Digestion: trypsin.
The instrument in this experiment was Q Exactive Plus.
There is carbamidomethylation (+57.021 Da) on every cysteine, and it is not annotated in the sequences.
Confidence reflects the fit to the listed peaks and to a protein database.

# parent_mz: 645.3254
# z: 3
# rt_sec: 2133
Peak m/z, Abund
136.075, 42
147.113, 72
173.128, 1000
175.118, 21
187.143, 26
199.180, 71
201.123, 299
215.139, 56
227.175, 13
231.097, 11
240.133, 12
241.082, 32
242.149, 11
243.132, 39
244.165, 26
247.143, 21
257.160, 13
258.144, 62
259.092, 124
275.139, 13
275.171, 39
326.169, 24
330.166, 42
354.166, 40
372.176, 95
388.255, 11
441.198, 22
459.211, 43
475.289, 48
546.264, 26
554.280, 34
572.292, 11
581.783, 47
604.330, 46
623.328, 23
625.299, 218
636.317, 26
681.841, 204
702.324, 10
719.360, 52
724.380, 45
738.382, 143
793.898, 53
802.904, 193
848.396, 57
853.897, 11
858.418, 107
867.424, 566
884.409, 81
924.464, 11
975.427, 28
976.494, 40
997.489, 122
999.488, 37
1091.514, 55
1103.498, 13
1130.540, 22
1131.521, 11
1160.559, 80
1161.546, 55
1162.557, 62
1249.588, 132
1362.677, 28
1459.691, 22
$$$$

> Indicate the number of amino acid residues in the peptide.
A total of 17 residues.

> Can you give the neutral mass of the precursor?
Using (m/z − 1.00728) × 3, the mass is 1932.954 Da.

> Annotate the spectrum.
ion	m/z
y1	147.113
y2	275.171
y3	388.255
y4	475.289
y5	604.330
y6	719.360
y7	848.396
y8	976.494
y9	1091.514
y9^2	546.264
y10	1162.557
y10^2	581.783
y11	1249.588
y11^2	625.299
y12	1362.677
y12^2	681.841
y13^2	738.382
y14^2	802.904
y15^2	867.424
b2	201.123
b3	330.166
b4	459.211
b5	572.292
b13	1459.691
y2-H2O	257.160
y2-NH3	258.144
y6-NH3	702.324
y14-H2O^2	793.898
y15-H2O^2	858.418
b4-H2O	441.198
b5-H2O	554.280
a2	173.128
LL-CO internal	199.180
LE-CO internal	215.139
LL internal	227.175
EE-CO internal	231.097
EE-H2O internal	241.082
LQ internal	242.149
LE internal	243.132
EE internal	259.092
LEE-H2O internal	354.166
LEE internal	372.176

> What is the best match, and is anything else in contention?
SLEELLSADKEDESLQK - 99%

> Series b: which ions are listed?
b2, b3, b4, b5 and b13.

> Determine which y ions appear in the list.
y1, y2, y3, y4, y5, y6, y7, y8, y9, y10, y11, y12, y13, y14 and y15.

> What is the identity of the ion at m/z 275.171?
For m/z 275.171, the assignment is y2: the last 2 residues (QK), charge 1+.

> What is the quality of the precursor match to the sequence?
Calculation gives m/z 645.3249, hence an error of +0.8 ppm.